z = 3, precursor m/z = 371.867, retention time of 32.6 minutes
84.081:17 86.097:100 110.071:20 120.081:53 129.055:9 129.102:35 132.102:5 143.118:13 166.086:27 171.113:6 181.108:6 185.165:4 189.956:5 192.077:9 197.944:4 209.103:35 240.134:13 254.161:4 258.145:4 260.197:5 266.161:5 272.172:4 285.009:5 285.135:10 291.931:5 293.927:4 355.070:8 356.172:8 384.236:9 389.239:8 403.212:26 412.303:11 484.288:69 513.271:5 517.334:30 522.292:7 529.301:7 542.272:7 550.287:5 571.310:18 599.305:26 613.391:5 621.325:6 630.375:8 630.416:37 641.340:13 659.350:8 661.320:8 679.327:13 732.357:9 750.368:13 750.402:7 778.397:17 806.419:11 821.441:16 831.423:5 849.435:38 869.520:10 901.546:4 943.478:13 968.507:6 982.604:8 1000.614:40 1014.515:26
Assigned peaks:
  166.086 y1
  522.292 y4
  659.350 y5
  806.419 y6
  943.478 y7
  1014.515 y8
  171.113 b2
  849.435 b7
  641.340 y5-18
  831.423 b7-18
  143.118 a2
  821.441 a7
  356.172 AHF internal
  542.272 FHKE internal
  550.287 HFHK internal
  84.081 imm K-17
  110.071 imm H
  120.081 imm F
Peptide call: VAHFHKEVF
Probability: 99%
Runners-up: none found
Intensity explained: 30%
Bond coverage: 7 of 8
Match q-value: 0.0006
Protein's organism: Homo sapiens
Measured neutral mass: 1112.579 Da
Order taken from the database: K6-E7
Probably co-isolated: IVRDIKEKL, 3+, precursor 371.90. Ions: y1 132.102, y2 260.197, y3 389.239, b4 484.288, y4 517.334, y5 630.416, y7 901.546, b8 982.604, y8 1000.614

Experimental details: The study's record names Homo sapiens and Human immunodeficiency virus 1. Experimental condition: strain: CD4.221-C*12:02; material: B lymphoblastoid cells; treatment: HIV-1 NL4-3 PolV472A infection; genotype: virus Pol V472A mutant; time: 3 days post infection; extract: HLA class I peptides (W6/32 immunoprecipitation); fraction: odd fraction pool. Peptides analyzed as is, no protease digest. Measurements were performed with Q Exactive HF as the instrument.